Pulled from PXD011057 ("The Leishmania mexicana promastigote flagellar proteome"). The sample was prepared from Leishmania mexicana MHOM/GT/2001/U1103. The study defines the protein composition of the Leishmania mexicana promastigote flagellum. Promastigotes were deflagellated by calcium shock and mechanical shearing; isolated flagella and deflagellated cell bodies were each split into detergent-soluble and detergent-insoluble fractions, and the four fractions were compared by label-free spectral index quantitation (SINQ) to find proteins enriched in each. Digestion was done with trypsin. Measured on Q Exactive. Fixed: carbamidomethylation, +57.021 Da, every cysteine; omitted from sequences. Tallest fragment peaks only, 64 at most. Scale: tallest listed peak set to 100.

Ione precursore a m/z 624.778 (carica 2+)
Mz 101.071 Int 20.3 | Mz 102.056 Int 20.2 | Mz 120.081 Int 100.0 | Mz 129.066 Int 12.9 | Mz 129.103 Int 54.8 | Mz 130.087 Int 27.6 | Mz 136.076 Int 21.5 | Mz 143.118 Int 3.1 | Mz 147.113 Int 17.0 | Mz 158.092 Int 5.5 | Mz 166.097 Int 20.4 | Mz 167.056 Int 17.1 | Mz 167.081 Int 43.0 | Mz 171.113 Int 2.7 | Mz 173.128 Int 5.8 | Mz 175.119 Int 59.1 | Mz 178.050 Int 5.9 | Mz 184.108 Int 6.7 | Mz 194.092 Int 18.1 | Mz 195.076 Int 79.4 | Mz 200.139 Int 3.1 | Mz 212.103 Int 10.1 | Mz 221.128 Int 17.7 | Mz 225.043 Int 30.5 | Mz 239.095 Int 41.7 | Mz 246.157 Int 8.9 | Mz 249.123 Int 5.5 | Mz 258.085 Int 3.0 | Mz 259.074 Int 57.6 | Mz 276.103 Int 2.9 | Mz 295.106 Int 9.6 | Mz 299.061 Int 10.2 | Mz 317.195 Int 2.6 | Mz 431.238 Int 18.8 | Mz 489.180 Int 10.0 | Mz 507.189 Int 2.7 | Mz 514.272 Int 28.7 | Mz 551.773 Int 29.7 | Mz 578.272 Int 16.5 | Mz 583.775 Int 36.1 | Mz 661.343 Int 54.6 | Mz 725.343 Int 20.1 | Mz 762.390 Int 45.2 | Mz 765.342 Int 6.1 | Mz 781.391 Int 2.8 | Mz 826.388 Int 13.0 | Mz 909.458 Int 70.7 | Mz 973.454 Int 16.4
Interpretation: QM(ox)FTFM(ox)NAAR
Certainty: 99%
Modified residues: oxidation on M2 and oxidation on M6
Formula: C53H81N15O16S2
Matched intensity: 50%
Bonds covered: 8 of 9
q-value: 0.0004
From protein: Acyl-CoA dehydrogenase (LMXM_28_2510, E9B073)
Residues: 316-325
Measured neutral mass: 1247.541 Da
Explained peaks:
  101.071 a1
  120.081 F immonium
  158.092 y1-17
  175.119 y1
  212.103 b2-64
  246.157 y2
  259.074 b2-17
  276.103 b2
  317.195 y3
  431.238 y4
  507.189 b4-17
  514.272 y5-64
  578.272 y5
  661.343 y6-64
  725.343 y6
  762.390 y7-64
  826.388 y7
  909.458 y8-64
  973.454 y8